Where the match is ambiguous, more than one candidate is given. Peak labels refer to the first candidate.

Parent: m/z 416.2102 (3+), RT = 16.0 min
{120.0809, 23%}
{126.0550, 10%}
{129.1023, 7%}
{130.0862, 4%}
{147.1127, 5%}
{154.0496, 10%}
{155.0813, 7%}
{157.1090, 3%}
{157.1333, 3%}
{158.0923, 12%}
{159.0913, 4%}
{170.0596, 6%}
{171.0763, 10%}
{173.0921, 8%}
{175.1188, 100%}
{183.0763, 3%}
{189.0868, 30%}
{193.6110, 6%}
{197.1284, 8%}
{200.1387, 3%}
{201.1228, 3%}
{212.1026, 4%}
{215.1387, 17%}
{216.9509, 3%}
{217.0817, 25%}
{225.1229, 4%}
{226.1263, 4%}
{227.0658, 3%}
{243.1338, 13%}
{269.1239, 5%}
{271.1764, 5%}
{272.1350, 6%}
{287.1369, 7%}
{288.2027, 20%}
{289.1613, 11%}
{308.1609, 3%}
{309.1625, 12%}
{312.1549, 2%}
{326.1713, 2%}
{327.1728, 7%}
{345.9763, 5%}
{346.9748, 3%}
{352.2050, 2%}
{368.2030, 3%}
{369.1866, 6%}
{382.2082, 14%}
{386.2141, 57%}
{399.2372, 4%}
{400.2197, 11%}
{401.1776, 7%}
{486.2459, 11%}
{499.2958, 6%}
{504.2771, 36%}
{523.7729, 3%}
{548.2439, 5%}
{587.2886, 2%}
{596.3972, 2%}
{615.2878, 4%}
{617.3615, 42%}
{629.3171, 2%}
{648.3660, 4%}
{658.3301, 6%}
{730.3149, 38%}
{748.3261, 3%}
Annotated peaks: [(175.1188, "y1"), (289.1613, "y2"), (386.2141, "y3"), (193.6110, "y3²⁺"), (499.2958, "y4"), (523.7729, "y8²⁺"), (748.3261, "b6"), (157.1090, "y1-H2O"), (158.0923, "y1-NH3"), (272.1350, "y2-NH3"), (368.2030, "y3-H2O"), (369.1866, "y3-NH3"), (183.0763, "b2-H2O"), (486.2459, "b4-H2O"), (615.2878, "b5-H2O"), (730.3149, "b6-H2O"), (173.0921, "a2"), (212.1026, "PN internal"), (326.1713, "DLP internal"), (401.1776, "RED internal"), (548.2439, "FRED internal"), (120.0809, "imm F")]
Top hit: EAFREDLPNR
How sure: 99%
Molecular formula: C53H83N17O18
Precursor mass error: -1.1 ppm
Cleavages seen: 5 of 9
Source protein: Poly [ADP-ribose] polymerase 2 (Parp2, O88554)
Taxon: Mus musculus

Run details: Sample: Mus musculus. Anti-HA magnetic bead immunoprecipitation from cell lysates, SDS elution, SDS-PAGE, digestion and labelling; EASY-nLC 1200 coupled to Q Exactive HF-X; searched with Proteome Discoverer 2.2. The sample: strain: E14 embryonic stem cells; material: cells; treatment: control: 3HA tag only (empty pCAG-3HA); extract: anti-HA immunoprecipitation. Proteins were digested with trypsin. Acquired with HCD fragmentation.